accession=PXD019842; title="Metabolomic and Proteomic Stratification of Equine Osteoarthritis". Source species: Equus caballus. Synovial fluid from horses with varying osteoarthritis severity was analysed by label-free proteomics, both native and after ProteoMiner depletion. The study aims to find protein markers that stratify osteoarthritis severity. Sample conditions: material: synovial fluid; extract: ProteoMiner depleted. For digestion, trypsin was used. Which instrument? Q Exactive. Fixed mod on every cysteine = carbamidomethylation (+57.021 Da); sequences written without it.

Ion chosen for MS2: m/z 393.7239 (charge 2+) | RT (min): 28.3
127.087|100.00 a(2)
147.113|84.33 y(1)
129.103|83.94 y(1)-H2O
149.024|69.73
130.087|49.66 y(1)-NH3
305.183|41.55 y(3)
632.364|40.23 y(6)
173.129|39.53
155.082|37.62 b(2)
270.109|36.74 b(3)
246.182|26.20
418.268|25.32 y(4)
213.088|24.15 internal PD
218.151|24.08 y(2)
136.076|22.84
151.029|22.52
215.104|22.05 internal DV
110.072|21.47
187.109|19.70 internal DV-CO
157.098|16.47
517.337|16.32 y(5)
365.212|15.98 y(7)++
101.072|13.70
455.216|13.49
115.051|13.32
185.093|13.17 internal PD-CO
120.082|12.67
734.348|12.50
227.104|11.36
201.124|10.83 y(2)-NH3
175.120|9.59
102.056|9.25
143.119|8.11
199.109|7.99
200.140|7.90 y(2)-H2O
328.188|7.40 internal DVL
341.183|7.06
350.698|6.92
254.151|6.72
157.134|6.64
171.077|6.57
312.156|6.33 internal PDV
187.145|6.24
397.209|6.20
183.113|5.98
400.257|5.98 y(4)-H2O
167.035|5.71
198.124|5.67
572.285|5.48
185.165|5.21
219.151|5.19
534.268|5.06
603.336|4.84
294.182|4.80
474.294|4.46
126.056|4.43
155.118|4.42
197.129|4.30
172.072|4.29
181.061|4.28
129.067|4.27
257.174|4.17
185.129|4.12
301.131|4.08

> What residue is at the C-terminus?
K = lysine.

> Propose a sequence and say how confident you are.
GPDVLSAK 99%

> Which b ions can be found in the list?
b2 and b3.